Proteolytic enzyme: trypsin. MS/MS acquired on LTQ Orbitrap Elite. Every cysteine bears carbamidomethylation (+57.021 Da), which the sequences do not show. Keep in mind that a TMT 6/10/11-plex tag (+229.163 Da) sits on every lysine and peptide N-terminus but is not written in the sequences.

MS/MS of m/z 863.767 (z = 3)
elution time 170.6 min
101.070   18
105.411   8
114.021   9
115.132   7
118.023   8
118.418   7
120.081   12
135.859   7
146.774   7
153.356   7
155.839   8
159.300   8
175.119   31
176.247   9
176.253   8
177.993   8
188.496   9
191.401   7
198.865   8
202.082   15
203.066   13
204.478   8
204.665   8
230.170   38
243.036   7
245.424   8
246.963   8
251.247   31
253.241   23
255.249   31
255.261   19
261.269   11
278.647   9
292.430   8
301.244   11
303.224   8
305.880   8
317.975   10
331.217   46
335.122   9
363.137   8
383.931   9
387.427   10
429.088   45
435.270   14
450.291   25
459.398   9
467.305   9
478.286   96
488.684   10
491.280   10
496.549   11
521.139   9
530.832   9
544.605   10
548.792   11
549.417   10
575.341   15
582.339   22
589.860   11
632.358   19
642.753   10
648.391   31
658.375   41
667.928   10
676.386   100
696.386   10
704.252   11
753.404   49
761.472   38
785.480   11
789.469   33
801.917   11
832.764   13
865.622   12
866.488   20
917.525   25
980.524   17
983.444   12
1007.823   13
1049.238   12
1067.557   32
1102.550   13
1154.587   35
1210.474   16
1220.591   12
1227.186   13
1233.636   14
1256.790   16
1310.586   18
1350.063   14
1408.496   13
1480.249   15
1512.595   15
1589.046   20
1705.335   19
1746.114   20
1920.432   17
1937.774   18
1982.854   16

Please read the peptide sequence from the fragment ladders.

The precursor at m/z 863.767 with charge 3+ has a neutral mass of 2588.279 Da.

y ladder as read from the C-terminus, with water plus a proton (19.018) as the base:
y1 175.119: +156.101 = R
y3 435.270: +260.151 = a gap consistent with F + L/I
y4 582.339: +147.069 = F
y5 696.386: +114.047 = N
y6 753.404: +57.018 = G
y7 866.488: +113.084 = L/I
y8 980.524: +114.036 = N
y9 1067.557: +87.033 = S
y10 1154.587: +87.030 = S
Last y -> MH+ (whole peptide): 1434.70 = an unresolved gap

For the b series, read from the N-terminus and start from a proton (1.007):
b1 331.217: +330.210 = T with the terminal +229.16
b2 478.286: +147.069 = F
b3 575.341: +97.055 = P
b4 676.386: +101.045 = T
b5 789.469: +113.083 = L/I
b6 917.525: +128.056 = Q
b? 1233.636: +316.111 = an unresolved gap

Given the precursor mass, the b ion at 1233.636 and the y ion at 1154.587 break bonds that are 202.07 apart: a gap consistent with A + M, or D + S

Reading, N- to C-terminus: TFPTLQ{316.111}{202.07}SSNLGNF{260.151}R (unresolved stretches are given as masses). L stands for leucine or isoleucine, which have the same mass.

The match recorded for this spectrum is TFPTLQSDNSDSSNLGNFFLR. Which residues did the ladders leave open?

316.111 Da is SDN, whose residues add up to 316.102.
202.07 Da is SD, whose residues add up to 202.059.
260.151 Da is FL, whose residues add up to 260.152.
The whole peptide comes to 2588.271 Da, against 2588.279 measured.

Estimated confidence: confident, 99%
Annotation: 101.070 is Q immonium | 120.081 is F immonium | 175.119 is y1+ | 230.170 is intact tag | 303.224 is a1+ | 331.217 is b1+ | 435.270 is y3+ | 450.291 is a2+ | 478.286 is b2+ | 575.341 is b3+ | 582.339 is y4+ | 648.391 is a4+ | 658.375 is b4-H2O+ | 676.386 is b4+ | 696.386 is y5+ | 753.404 is y6+ | 761.472 is a5+ | 789.469 is b5+ | 866.488 is y7+ | 917.525 is b6+ | 980.524 is y8+ | 1067.557 is y9+ | 1102.550 is b8-NH3+ | 1154.587 is y10+ | 1233.636 is b9+